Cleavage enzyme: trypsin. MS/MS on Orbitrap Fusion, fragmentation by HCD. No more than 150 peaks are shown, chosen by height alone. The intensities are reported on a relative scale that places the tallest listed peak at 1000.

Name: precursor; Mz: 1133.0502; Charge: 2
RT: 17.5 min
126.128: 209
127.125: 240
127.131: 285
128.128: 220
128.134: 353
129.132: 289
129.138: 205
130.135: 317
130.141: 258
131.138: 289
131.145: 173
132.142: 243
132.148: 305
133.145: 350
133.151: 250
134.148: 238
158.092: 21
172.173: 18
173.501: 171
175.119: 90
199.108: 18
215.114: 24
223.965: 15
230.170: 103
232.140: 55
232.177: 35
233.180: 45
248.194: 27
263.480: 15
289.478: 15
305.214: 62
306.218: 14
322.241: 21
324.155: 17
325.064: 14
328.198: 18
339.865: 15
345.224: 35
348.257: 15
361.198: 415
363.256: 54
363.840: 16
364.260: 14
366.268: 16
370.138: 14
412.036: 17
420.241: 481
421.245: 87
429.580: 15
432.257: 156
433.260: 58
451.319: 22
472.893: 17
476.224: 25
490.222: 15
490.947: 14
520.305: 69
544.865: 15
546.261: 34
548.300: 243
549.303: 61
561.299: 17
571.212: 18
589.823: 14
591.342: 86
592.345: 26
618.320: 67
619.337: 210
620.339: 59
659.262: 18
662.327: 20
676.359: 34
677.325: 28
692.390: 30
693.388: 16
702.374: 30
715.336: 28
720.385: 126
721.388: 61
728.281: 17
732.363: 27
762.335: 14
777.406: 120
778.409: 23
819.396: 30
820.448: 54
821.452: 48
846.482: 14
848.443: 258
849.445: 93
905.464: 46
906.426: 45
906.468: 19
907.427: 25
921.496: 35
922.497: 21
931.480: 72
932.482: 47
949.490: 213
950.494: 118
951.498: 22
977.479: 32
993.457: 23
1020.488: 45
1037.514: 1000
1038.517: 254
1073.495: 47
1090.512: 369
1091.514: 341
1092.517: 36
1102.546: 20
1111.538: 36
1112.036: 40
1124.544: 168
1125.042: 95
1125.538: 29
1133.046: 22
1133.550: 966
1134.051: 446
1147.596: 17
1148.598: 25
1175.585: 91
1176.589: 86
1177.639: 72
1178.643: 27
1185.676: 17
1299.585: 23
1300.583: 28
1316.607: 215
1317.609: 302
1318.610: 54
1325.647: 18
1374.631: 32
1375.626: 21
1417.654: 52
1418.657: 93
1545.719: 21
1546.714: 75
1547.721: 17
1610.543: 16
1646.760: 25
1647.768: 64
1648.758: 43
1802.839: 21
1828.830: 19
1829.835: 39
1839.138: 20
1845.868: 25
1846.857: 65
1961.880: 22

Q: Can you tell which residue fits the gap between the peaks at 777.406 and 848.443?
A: The observed gap, 71.037, agrees with the residue mass of alanine (A), 71.037.

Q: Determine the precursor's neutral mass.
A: 2264.086 Da = 2 × (m/z − 1.00728).

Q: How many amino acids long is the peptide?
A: Its length is 20 residues.

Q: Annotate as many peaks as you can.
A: y1 +R (175.119) | y2 +G (232.140) | y3 +L (345.224) | y4 +S (432.257) | y5 +E (561.299) | y6 +G (618.320) | y7 +N (732.363) | y8 +S (819.396) | y9 +S (906.426) | y10 +S (993.457) | y11 +P (1090.512) | y13 +PE (1316.607) | y14 +T (1417.654) | y16 +GA (1545.719) | y17 +T (1646.760) | y19 +QA (1845.868) | b1 +(tmtpro)-D (420.241) | b2 +Q (548.300) | b3 +A (619.337) | b4 +T (720.385) | b5 +G (777.406) | b6 +A (848.443) | b7 +T (949.490) | b9 +PE (1175.585) | b14 (1647.768) | y1-NH3 (158.092) | y2-NH3 (215.114) | y3-NH3 (328.198) | y7-NH3 (715.336) | y11-NH3 (1073.495) | y13-NH3 (1299.585) | y19-NH3 (1828.830) | b4-H2O (702.374) | b7-H2O (931.480) | a2 (520.305) | a3 (591.342) | a4 (692.390) | a6 (820.448) | a7 (921.496) | a9 (1147.596) | precursor-NH3++ (1124.544) | precursor++ (1133.046) | int. TP (199.108) | int. PEP (324.155) | cleaved tag (305.214) | tag reporter (126.128) | tag reporter (127.125) | tag reporter (127.131) | tag reporter (128.128) | tag reporter (128.134) | tag reporter (129.132) | tag reporter (129.138) | tag reporter (130.135) | tag reporter (130.141) | tag reporter (131.138) | tag reporter (131.145) | tag reporter (132.142) | tag reporter (132.148) | tag reporter (133.145) | tag reporter (133.151) | tag reporter (134.148) | cleaved tag iso1 (306.218) | b1 iso1 (421.245) | y4 iso1 (433.260) | b2 iso1 (549.303) | a3 iso1 (592.345) | b3 iso1 (620.339) | a4 iso1 (693.388) | b4 iso1 (721.388) | b5 iso1 (778.409) | a6 iso1 (821.452) | b6 iso1 (849.445) | y9 iso1 (907.427) | a7 iso1 (922.497) | b7-H2O iso1 (932.482) | b7 iso1 (950.494) | b7 iso2 (951.498) | y11 iso1 (1091.514) | y11 iso2 (1092.517) | precursor-NH3++ iso1 (1125.042) | precursor-NH3++ iso2 (1125.538) | b9 iso1 (1176.589) | y13-NH3 iso1 (1300.583) | y13 iso1 (1317.609) | y13 iso2 (1318.610) | b14 iso1 (1648.758) | y19-NH3 iso1 (1829.835)

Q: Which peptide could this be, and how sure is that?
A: (tmtpro)-DQATGATPEPSSSNGESLGR
Confidence: 99%
Alternatives: none

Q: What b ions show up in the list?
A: b1, b2, b3, b4, b5, b6, b7, b9 and b14.